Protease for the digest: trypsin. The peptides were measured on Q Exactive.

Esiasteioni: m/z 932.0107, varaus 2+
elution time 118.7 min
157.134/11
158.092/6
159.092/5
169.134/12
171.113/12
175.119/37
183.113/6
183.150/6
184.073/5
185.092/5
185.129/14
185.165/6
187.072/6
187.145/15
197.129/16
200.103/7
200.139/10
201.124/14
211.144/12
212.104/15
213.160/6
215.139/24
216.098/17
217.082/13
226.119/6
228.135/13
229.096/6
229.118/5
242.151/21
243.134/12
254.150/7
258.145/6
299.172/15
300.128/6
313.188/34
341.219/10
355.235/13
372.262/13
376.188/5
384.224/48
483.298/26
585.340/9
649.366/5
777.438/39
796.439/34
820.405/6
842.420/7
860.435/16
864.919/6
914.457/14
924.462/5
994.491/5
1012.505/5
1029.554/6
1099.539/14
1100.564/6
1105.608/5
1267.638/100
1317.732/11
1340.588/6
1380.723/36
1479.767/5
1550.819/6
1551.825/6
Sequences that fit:
- ALQAVLP[Oxidation]AATDFPYTIR | low
Labelled peaks:
ion	m/z
a2	157.134
y1-NH3	158.092
internal AV	171.113
y1	175.119
internal P[Oxidation]A	185.092
b2	185.129
internal VL-CO	185.165
internal TI-CO	187.145
internal TI-H2O	197.129
internal QA	200.103
internal VL	213.160
internal TI	215.139
internal TD	217.082
internal LQ	242.151
internal QAV	299.172
b3	313.188
b4	384.224
b5	483.298
y5	649.366
y6	796.439
y8-H2O	994.491
y8	1012.505
y11	1267.638
y12	1380.723
y13	1479.767
y14	1550.819
y14 iso1	1551.825